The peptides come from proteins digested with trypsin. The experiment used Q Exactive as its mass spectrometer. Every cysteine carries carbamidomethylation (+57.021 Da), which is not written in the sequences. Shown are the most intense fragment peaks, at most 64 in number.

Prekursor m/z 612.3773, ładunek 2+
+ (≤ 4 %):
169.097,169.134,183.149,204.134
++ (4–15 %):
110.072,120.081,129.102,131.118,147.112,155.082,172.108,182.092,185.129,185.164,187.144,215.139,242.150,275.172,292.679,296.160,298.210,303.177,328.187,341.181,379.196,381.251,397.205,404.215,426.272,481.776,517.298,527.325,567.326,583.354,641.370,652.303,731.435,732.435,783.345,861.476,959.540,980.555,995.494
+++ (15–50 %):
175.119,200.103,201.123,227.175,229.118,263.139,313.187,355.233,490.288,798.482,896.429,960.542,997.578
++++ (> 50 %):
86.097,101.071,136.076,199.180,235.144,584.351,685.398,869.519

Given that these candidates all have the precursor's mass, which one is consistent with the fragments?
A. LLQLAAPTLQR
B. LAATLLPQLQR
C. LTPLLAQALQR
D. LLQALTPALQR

D - LLQALTPALQR.

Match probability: 99%
Annotation:
immonium L/I 86.097
immonium Q 101.071
int. PA 169.097
int. QA-CO 172.108
y1 175.119
int. AL 185.129
int. LT-CO 187.144
a2 199.180
int. QA 200.103
int. LT 215.139
b2 227.175
int. LQ 242.150
y5^2 292.679
y2 303.177
int. LQA 313.187
b3 355.233
b4 426.272
y9-H2O^2 490.288
y5-NH3 567.326
y5 584.351
y6 685.398
y7 798.482
y8 869.519
y9-NH3 980.555
y9 997.578
Probably co-isolated: YVVETLIEAGK (2+), giving y1 147.112, y2 204.134, b2 263.139, y3 275.172, y4 404.215, y5 517.298, y9 959.540